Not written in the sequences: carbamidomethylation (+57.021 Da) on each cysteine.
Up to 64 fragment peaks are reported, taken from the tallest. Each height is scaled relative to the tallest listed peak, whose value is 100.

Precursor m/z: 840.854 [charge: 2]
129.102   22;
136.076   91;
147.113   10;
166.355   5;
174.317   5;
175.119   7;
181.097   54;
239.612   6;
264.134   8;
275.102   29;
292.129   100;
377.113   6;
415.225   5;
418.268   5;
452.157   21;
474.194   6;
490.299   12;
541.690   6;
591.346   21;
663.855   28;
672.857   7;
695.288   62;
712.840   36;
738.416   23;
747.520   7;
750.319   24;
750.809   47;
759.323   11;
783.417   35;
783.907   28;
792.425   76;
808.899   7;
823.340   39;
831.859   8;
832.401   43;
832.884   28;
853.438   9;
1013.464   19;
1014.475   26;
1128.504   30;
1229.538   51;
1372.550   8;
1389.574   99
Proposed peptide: YQCTDCDFTTNKK (prob. 99%)
Modified residues: only the fixed ones
Share of listed intensity explained: 61%
Backbone bonds with an ion: 10 of 12
Species: Homo sapiens
Interpreted peaks: 129.102: y1-H2O; 136.076: imm. Y; 147.113: y1; 264.134: a2; 275.102: b2-NH3; 292.129: b2; 377.113: internal CTD; 452.157: b3; 490.299: y4; 591.346: y5; 695.288: y11++; 738.416: y6; 750.319: y12-H2O++; 750.809: y12-NH3++; 759.323: y12++; 831.859: p-H2O++; 853.438: y7; 1013.464: y8; 1128.504: y9; 1229.538: y10; 1372.550: y11-NH3; 1389.574: y11

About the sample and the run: Sample from Homo sapiens. The protein sample was treated with trypsin for digestion. Fragmentation was carried out by HCD.